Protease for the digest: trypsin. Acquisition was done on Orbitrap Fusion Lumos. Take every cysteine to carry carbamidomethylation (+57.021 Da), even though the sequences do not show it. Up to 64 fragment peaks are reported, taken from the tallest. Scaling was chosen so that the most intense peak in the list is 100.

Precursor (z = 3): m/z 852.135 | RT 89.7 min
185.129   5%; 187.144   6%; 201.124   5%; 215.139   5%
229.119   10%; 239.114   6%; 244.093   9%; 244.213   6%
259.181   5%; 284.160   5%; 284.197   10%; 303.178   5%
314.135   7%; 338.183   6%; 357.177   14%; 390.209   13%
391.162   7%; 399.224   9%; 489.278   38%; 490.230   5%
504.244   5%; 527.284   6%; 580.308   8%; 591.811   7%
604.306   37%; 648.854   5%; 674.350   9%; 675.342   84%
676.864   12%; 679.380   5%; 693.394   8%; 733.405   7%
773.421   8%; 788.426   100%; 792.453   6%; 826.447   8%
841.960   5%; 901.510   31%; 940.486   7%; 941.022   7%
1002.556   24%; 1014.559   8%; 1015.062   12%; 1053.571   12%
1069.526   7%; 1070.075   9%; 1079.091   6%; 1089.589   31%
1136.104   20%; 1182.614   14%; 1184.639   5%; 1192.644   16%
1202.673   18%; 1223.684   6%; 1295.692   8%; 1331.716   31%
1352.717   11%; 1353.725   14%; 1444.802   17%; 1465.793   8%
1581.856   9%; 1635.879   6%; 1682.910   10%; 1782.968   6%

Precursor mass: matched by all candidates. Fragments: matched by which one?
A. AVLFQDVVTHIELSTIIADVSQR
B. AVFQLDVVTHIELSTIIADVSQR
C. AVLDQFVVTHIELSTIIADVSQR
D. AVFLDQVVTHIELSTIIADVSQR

Candidate C: AVLDQFVVTHIELSTIIADVSQR. The b and y ion matches total 26 for A, 24 for B, 29 for C and 24 for D.

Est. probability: 99%
Peak assignments: [(303.178, "y2"), (390.209, "y3"), (489.278, "y4"), (604.306, "y5"), (675.342, "y6"), (788.426, "y7"), (901.510, "y8"), (1002.556, "y9"), (1089.589, "y10"), (1202.673, "y11"), (1331.716, "y12"), (1444.802, "y13"), (1581.856, "y14"), (1682.910, "y15"), (841.960, "y15^2+"), (941.022, "y17^2+"), (1014.559, "y18^2+"), (1136.104, "y20^2+"), (1192.644, "y21^2+"), (284.197, "b3"), (399.224, "b4"), (527.284, "b5"), (674.350, "b6"), (773.421, "b7"), (1223.684, "b11"), (1352.717, "b12"), (676.864, "b12^2+"), (1465.793, "b13"), (733.405, "b13^2+"), (1070.075, "y19-17^2+"), (1635.879, "b15-18"), (185.129, "int. IA"), (187.144, "int. TI-28"), (201.124, "int. VT"), (215.139, "int. TI"), (229.119, "int. LD"), (239.114, "int. TH"), (244.093, "int. DQ"), (338.183, "int. VTH"), (357.177, "int. LDQ"), (391.162, "int. DQF"), (490.230, "int. DQFV"), (504.244, "int. LDQF"), (1015.062, "y18^2+ iso1"), (1353.725, "b12 iso1")]